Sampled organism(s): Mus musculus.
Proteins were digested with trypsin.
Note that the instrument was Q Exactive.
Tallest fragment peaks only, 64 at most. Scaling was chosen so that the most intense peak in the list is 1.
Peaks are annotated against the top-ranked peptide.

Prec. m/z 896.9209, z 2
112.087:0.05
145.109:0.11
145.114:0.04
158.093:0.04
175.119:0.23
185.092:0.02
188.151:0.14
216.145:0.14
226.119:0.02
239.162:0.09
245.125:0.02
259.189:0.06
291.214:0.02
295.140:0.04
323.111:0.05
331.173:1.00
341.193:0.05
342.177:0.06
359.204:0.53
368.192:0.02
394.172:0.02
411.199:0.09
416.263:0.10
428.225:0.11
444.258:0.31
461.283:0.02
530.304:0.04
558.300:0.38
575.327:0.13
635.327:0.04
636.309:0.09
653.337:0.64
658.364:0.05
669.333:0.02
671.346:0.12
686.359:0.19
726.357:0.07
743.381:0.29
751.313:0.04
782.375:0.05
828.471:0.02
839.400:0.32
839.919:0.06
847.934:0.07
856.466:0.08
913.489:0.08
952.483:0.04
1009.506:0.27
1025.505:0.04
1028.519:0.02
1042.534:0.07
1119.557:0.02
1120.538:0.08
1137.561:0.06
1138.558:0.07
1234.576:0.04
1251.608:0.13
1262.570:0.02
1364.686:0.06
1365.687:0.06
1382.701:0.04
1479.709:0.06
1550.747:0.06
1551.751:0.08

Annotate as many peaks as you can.
175.119 (y1 +R); 359.204 (y3 +PS); 751.313 (y6 +PQS(+79.97)); 216.145 (b1 +(+144.10)-A); 331.173 (b2 +D); 444.258 (b3 +L); 558.300 (b4 +N); 686.359 (b5 +Q); 743.381 (b6 +G); 856.466 (b7 +I); 913.489 (b8 +G); 1042.534 (b9 +E); 158.093 (y1-NH3); 245.125 (y2-NH3); 341.193 (y3-H2O); 342.177 (y3-NH3); 428.225 (y4-H3PO4); 653.337 (y6-H3PO4); 782.375 (y7-H3PO4); 839.400 (y8-H3PO4); 952.483 (y9-H3PO4); 1009.506 (y10-H3PO4); 1137.561 (y11-H3PO4); 1251.608 (y12-H3PO4); 1364.686 (y13-H3PO4); 1479.709 (y14-H3PO4); 669.333 (b5-NH3); 726.357 (b6-NH3); 1025.505 (b9-NH3); 188.151 (a1); 416.263 (a3); 530.304 (a4); 658.364 (a5); 828.471 (a7); 847.934 (parent-H3PO4^2+); 185.092 (PS internal); 226.119 (PQ internal); 112.087 (immonium R-NH3); 145.109 (intact tag); 1138.558 (y11-H3PO4 iso1); 1365.687 (y13-H3PO4 iso1)

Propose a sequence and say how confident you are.
(+144.10)-ADLNQGIGEPQS(+79.97)PSR
P(correct): 99%

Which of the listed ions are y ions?
y1, y3 and y6.